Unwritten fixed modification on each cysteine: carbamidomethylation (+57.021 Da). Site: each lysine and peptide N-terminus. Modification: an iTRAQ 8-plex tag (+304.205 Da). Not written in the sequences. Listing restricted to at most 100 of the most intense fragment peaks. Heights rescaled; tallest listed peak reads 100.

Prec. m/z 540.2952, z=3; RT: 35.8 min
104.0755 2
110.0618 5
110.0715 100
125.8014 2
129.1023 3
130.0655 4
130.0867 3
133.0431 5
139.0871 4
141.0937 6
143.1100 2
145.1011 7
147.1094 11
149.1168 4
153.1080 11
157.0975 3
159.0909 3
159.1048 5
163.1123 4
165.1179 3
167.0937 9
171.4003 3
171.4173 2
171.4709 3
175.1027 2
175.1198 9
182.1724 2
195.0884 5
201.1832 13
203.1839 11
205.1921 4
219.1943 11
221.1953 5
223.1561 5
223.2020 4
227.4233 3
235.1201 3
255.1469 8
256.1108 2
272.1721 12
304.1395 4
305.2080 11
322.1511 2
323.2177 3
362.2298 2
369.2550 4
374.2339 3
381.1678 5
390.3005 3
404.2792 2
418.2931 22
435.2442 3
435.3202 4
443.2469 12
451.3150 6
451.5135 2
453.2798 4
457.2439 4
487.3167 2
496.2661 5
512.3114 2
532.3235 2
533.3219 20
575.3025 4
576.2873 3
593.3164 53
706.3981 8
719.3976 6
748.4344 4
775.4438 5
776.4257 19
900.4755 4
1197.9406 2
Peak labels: {"175.1198": "y1", "272.1721": "y2", "496.2661": "y4", "593.3164": "y5", "706.3981": "y6", "900.4755": "y8", "418.2931": "b1", "533.3219": "b2", "719.3976": "b3", "776.4257": "b4", "457.2439": "b5²⁺", "255.1469": "y2-NH3", "575.3025": "y5-H2O", "576.2873": "y5-NH3", "390.3005": "a1", "167.0937": "internal-GH-CO", "195.0884": "internal-GH", "235.1201": "internal-HP", "304.1395": "internal-PSH-H2O", "322.1511": "internal-PSH", "381.1678": "internal-WGH", "110.0715": "immonium H", "159.0909": "immonium W"}
Top hit: LN[Deamidated]WGHIPSHPR
Match confidence: very high, 99%
Runners-up: -
Mods: deamidation on N2 | Theoretical neutral mass: 1617.8683 Da | Mass error: -2.8 ppm | Explained intensity: 58% | Cleavages seen: 9 of 10 | Precursor neutral mass: 1617.864 Da | Residues whose order the peaks leave open: S8-H9

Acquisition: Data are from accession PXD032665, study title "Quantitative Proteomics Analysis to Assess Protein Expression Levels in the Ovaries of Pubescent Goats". The sample was taken from Capra hircus. Conditions of this sample: strain: Anhui white goat; material: ovary; itraq mix: prepubertal and pubertal ovaries. The protease here was trypsin. What were the spectra measured on? Q Exactive HF.